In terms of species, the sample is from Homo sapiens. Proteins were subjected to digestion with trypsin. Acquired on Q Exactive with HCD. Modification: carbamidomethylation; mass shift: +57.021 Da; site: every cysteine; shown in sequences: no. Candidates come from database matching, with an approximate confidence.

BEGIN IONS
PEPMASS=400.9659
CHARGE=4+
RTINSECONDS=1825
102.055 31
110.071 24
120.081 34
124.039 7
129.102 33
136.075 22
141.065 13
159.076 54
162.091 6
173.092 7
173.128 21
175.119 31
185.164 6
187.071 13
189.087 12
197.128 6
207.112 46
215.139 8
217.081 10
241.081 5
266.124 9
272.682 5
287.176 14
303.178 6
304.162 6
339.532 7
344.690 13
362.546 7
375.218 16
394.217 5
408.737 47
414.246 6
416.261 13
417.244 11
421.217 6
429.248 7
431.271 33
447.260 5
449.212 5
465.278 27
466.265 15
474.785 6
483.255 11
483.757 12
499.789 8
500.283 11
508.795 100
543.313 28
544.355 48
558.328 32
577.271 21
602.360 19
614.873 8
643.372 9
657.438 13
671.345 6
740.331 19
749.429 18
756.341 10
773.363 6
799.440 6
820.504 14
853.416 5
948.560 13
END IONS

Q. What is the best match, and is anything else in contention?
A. DAESIHQYLLQRK
Posterior probability: 99%

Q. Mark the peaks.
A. 159.076 (a2), 544.355 (y4), 431.271 (y3), 129.102 (y1-H2O), 102.055 (E immonium), 543.313 (y8^2), 110.071 (H immonium), 136.075 (Y immonium), 820.504 (y6), 657.438 (y5), 187.071 (b2), 948.560 (y7), 643.372 (y10^2), 362.546 (y8^3), 429.248 (y10^3), 414.246 (y3-NH3), 474.785 (y7^2), 272.682 (y4^2)

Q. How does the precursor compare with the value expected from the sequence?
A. Expected m/z 400.9665; deviation -1.5 ppm.